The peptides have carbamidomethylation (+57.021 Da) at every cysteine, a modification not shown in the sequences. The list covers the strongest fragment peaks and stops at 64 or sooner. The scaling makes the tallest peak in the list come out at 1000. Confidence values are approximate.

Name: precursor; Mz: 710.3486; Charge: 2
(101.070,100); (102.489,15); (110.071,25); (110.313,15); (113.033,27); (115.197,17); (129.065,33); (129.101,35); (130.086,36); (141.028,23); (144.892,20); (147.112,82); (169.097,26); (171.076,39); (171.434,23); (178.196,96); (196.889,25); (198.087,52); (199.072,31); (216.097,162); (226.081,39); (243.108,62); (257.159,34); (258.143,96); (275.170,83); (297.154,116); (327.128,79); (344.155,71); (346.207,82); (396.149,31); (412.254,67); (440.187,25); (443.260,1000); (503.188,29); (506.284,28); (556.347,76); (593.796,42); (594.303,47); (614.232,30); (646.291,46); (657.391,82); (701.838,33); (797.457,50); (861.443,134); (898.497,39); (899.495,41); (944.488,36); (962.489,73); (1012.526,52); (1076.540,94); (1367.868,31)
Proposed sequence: TNQNTGM(ox)TLPAQK
Chance of being right: 99%
PTMs: oxidation on M7 | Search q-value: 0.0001 | Neutral mass: 1418.683 Da
What each peak is:
- 147.112: y1
- 275.170: y2
- 346.207: y3
- 443.260: y4
- 556.347: y5
- 657.391: y6
- 861.443: y8
- 962.489: y9
- 1076.540: y10
- 216.097: b2
- 344.155: b3
- 129.101: y1-H2O
- 130.086: y1-NH3
- 257.159: y2-H2O
- 258.143: y2-NH3
- 898.497: y9-CH4SO
- 944.488: y9-H2O
- 593.796: y11-H2O++
- 198.087: b2-H2O
- 199.072: b2-NH3
- 327.128: b3-NH3
- 440.187: b4-H2O
- 701.838: precursor-NH3++
- 169.097: int(PA)
- 243.108: int(NQ)
- 297.154: int(PAQ)
- 101.070: imm Q
- 899.495: y9-CH4SO isotope

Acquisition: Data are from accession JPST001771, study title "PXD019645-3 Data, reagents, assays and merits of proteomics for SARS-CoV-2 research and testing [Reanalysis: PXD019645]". Sample conditions: material: cells. The proteins underwent trypsin digestion. The peptides were measured on Orbitrap Fusion Lumos.